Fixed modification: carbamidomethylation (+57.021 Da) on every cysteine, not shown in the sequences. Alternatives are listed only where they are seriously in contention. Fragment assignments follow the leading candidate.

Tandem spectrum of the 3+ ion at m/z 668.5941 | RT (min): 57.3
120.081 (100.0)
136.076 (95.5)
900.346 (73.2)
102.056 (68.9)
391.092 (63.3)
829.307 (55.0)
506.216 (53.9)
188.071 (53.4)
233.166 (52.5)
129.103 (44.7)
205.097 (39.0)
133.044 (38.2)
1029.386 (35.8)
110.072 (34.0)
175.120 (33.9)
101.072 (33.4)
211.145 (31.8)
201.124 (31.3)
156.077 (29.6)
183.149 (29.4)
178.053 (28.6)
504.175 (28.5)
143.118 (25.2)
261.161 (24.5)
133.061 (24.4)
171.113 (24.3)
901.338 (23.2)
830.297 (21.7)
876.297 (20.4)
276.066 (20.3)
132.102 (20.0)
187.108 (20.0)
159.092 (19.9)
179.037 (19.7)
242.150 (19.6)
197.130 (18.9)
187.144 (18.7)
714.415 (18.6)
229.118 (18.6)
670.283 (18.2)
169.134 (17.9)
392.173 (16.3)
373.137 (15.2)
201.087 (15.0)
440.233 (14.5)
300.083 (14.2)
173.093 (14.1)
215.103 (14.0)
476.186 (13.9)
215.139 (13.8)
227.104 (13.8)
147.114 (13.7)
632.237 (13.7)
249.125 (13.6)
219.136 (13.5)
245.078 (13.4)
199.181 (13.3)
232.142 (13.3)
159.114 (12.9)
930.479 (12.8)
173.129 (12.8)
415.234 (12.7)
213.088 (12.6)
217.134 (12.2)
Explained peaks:
m/z 101.072: imm. Q
m/z 102.056: imm. E
m/z 133.044: imm. C(cam)
m/z 136.076: imm. Y
m/z 175.120: y1
m/z 232.142: y2
m/z 276.066: b2
m/z 373.137: QED internal
m/z 391.092: b3
m/z 392.173: y3
m/z 504.175: b4
m/z 506.216: y4
m/z 632.237: b5
m/z 829.307: y6
m/z 876.297: b7
m/z 900.346: y7
m/z 1029.386: y8
Peptide: DCDLQEDVEACYNCGR [0.99]
Modifications: only the fixed ones
Molecular formula: C77H118N24O33S3
Matched intensity: 38%
Cleavages seen: 12 of 15
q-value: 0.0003
From protein: Isoform 5 of CCHC-type zinc finger nucleic acid binding protein (CNBP, P62633-5)
Position in protein: 59-74
Taxon: Homo sapiens
Neutral mass: 2002.760 Da
Stretches of unproven order: D1-C2, E6-D7, C11-Y12

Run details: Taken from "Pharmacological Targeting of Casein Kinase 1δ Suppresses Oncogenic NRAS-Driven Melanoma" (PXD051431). Sampled organism(s): Homo sapiens. The study asks how oncogenic NRAS Q61 mutants are stabilised in melanoma and identifies CK1δ and the deubiquitinase USP46 as regulators. Tandem affinity purification coupled to mass spectrometry was used to find interactors of FLAG-S-tagged NRAS Q61R and USP46, compared with an empty vector control, in melanoma cells. Sample conditions: strain: SK-MEL-103; material: cells; treatment: bait: empty vector (FLAG-S); extract: tandem affinity purification (anti-FLAG then S-protein). Proteins were cut into peptides with trypsin. Fragmentation was carried out by HCD, with Q Exactive as the instrument.